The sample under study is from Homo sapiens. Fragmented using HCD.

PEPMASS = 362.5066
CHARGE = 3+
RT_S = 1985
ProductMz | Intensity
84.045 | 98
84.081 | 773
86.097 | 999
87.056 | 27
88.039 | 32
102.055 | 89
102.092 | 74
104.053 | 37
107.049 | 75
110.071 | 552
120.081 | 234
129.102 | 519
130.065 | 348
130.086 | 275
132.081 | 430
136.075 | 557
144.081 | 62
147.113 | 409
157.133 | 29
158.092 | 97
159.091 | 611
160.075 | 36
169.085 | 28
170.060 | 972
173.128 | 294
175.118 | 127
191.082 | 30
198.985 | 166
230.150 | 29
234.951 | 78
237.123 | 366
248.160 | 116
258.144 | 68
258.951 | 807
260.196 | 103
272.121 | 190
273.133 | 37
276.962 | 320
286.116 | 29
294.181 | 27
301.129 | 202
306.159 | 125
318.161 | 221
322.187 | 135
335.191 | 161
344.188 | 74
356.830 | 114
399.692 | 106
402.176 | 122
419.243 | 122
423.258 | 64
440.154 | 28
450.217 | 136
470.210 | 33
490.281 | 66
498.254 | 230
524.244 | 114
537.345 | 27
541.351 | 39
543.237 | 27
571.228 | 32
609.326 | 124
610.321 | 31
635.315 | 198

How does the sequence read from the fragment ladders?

The neutral mass of the precursor (m/z 362.5066, 3+) is 1084.498 Da.

For the y series, read from the C-terminus and start from water plus a proton (19.018):
y1 147.113: +128.095 = K
y2 248.160: +101.047 = T
y3 335.191: +87.031 = S
y4 498.254: +163.063 = Y
y5 635.315: +137.061 = H
Step from the last y ion to MH+: 450.19 = an open gap

Reading, N- to C-terminus: [gap 450.19]HYSTK (unresolved stretches are given as masses).

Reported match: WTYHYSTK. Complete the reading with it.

450.19 Da is WTY, whose residues add up to 450.190.
Calculated mass 1084.498 Da; observed 1084.498 Da.

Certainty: 99%
What each peak is: 84.081 -> immonium K-NH3, 159.091 -> immonium W, 136.075 -> immonium Y, 110.071 -> immonium H, 129.102 -> y1-H2O, 147.113 -> y1, 130.086 -> y1-NH3, 498.254 -> y4, 318.161 -> y5++, 635.315 -> y5, 335.191 -> y3, 450.217 -> y7++, 402.176 -> TYH internal, 248.160 -> y2, 356.830 -> precursor-NH3+++, 399.692 -> y6++, 230.150 -> y2-H2O